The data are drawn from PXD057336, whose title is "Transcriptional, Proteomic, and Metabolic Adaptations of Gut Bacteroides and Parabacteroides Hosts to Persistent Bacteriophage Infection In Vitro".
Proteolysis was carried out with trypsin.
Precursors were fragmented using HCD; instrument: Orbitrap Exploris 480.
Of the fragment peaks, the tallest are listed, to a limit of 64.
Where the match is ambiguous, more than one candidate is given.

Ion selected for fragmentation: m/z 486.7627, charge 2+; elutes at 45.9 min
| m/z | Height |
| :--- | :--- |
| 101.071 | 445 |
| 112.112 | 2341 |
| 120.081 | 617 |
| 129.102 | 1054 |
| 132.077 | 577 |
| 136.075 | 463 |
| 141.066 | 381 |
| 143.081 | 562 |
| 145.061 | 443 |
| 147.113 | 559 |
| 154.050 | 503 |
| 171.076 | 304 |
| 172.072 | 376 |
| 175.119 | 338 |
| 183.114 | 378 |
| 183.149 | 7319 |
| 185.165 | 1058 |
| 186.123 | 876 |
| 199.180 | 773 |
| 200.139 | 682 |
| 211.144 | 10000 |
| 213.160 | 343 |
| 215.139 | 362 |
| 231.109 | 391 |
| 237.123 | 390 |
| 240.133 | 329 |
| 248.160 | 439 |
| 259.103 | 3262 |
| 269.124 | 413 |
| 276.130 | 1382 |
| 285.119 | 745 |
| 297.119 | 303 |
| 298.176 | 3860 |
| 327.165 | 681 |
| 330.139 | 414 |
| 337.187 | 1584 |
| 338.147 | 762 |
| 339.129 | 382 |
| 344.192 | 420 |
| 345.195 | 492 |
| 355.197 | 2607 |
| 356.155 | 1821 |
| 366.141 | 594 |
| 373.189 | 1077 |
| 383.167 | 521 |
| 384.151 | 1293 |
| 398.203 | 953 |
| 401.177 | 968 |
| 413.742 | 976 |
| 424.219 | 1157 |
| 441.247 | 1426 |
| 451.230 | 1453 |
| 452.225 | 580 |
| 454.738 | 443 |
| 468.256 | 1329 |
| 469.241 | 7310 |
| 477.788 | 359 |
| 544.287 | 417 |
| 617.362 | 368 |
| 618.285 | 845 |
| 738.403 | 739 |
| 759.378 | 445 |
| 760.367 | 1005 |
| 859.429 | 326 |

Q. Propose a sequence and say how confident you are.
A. {"IVC(+57.02)IPQDK": 0.95}

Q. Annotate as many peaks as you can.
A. 101.071 [Imm-Q]; 129.102 [y1-H2O]; 147.113 [y1]; 185.165 [a2]; 213.160 [b2]; 345.195 [a3]; 373.189 [b3]; 468.256 [b4-H2O]; 469.241 [y4-H2O]; 760.367 [y6]; 859.429 [y7]